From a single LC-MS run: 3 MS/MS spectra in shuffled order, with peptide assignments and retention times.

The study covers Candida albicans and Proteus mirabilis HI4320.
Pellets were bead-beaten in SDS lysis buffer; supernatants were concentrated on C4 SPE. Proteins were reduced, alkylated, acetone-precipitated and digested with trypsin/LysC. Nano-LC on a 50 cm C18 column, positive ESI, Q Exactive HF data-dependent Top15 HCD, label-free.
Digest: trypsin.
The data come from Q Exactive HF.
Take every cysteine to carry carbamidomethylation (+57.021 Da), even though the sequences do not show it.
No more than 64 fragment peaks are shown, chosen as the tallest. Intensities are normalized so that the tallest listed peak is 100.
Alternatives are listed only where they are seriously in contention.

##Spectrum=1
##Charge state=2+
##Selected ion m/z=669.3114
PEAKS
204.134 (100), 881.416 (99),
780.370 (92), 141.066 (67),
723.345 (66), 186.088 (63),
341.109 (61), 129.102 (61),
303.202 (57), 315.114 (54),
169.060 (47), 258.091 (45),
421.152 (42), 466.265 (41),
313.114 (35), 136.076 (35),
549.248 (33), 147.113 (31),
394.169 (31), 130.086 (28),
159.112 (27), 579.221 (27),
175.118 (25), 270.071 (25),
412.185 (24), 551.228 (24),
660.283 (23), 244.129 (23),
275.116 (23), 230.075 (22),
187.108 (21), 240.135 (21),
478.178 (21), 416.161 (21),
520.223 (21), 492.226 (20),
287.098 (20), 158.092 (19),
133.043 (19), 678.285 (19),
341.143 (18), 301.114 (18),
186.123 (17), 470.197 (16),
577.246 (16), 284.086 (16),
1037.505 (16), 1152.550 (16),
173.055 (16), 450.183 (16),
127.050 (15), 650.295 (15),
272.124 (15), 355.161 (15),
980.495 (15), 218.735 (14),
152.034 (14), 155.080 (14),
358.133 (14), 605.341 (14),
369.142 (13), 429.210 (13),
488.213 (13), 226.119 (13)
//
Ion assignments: 129.102 = y_1-H2O, 130.086 = y_1-NH3, 133.043 = Imm-C(cam), 136.076 = Imm-Y, 147.113 = y_1, 155.080 = internal GP, 158.092 = a_2, 169.060 = b_2-NH3, 173.055 = internal N(+0.98)G, 186.088 = b_2, 186.123 = y_2-H2O, 187.108 = y_2-NH3, 204.134 = y_2, 230.075 = internal NN(+0.98), 258.091 = internal PC, 272.124 = internal N(+0.98)GV, 284.086 = b_3-NH3, 287.098 = internal NN(+0.98)G, 301.114 = b_3, 303.202 = y_3, 315.114 = internal GPC, 341.109 = b_4-NH3, 358.133 = b_4, 416.161 = internal TGPC, 421.152 = internal PCY, 466.265 = y_4, 520.223 = internal PCYV, 577.246 = internal PCYVG, 723.345 = y_6, 780.370 = y_7, 881.416 = y_8, 980.495 = y_9, 1037.505 = y_10, 1152.550 = y_11
Top hit: ANN(+0.98)GVTGPCYVGK [99%]
Elution time: 28.2 minutes

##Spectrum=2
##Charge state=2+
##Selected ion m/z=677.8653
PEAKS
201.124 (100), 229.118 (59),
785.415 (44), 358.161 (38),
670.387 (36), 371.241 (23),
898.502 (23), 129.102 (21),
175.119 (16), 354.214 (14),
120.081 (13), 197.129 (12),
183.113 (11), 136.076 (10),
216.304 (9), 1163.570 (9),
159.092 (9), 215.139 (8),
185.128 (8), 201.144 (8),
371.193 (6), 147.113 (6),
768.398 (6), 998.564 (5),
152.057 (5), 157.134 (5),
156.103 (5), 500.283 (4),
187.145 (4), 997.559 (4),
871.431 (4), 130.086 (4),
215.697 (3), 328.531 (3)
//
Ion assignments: 175.119 = y_1, 197.129 = internal PV, 201.124 = a_2, 229.118 = b_2, 354.214 = y_3-NH3, 358.161 = b_3, 371.241 = y_3, 500.283 = y_4, 670.387 = y_6, 785.415 = y_7, 898.502 = y_8, 997.559 = y_9
Top hit: DIEVLN(+0.98)GLEPVR [99%]
Elution time: 117.2 minutes

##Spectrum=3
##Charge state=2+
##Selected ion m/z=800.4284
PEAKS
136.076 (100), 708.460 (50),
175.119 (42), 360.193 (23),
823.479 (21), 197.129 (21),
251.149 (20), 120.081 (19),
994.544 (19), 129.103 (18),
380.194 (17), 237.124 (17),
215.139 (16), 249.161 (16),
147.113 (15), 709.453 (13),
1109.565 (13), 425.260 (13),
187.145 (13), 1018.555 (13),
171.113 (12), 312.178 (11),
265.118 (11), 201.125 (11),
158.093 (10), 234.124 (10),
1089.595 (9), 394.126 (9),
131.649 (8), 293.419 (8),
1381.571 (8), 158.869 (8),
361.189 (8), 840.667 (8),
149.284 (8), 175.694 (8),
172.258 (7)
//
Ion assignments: 136.076 = Imm-Y, 158.093 = y_1-NH3, 171.113 = internal GI, 175.119 = y_1, 187.145 = a_2, 197.129 = b_2-H2O, 215.139 = b_2, 237.124 = internal TY-CO, 251.149 = internal LH, 265.118 = internal TY, 312.178 = y_2, 360.193 = b_3-H2O, 425.260 = y_3, 823.479 = y_7, 994.544 = y_9, 1109.565 = y_10
Top hit: ITYIDGNN(+0.98)GILLHR [99%]
Elution time: 88.5 minutes